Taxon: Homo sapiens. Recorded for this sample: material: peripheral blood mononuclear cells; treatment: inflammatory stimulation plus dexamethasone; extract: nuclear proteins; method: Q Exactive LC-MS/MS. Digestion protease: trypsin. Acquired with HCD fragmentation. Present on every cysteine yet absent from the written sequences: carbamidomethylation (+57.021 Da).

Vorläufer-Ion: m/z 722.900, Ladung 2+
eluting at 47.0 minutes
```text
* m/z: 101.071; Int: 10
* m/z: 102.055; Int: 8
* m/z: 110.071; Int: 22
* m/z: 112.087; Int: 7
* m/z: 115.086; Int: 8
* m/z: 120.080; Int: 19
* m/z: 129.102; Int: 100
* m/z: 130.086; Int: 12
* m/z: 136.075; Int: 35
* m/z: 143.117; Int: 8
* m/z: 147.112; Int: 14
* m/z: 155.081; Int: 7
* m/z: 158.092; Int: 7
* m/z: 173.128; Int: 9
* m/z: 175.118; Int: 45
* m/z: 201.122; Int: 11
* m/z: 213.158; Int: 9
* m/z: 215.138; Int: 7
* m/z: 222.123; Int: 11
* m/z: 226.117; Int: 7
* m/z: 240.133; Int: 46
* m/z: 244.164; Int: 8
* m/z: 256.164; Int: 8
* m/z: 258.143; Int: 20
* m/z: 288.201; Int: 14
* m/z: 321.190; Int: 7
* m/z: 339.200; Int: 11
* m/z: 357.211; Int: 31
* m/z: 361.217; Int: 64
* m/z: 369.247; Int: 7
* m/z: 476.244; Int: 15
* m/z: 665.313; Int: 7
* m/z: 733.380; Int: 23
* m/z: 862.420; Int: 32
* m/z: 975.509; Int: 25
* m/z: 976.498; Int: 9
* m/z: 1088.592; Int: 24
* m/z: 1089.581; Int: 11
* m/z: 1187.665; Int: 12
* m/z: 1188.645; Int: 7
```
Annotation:
175.118 y1 +R
361.217 y3 +SV
476.244 y4 +N(deam)
733.380 y7 +GSI
862.420 y8 +E
975.509 y9 +I
1088.592 y10 +L
1187.665 y11 +V
258.143 b2 +EK
357.211 b3 +V
158.092 y1-NH3
240.133 b2-H2O
339.200 b3-H2O
102.055 a1
173.128 int SI-CO
201.122 int SI
213.158 int VL
112.087 imm. R-NH3
Proposed peptide: EKVLIEGSIN(deam)SVR
Confidence: strong
Alternative assignments: n/a
Mods: deamidation on N10 | Formula: C62H109N17O22 | Monoisotopic mass: 1443.7933 Da | Explained intensity: 54% | Bond coverage: 8 of 12 | Protein match: Actin-related protein 2/3 complex subunit 4 (ARPC4, P59998) | Neutral mass: 1443.785 Da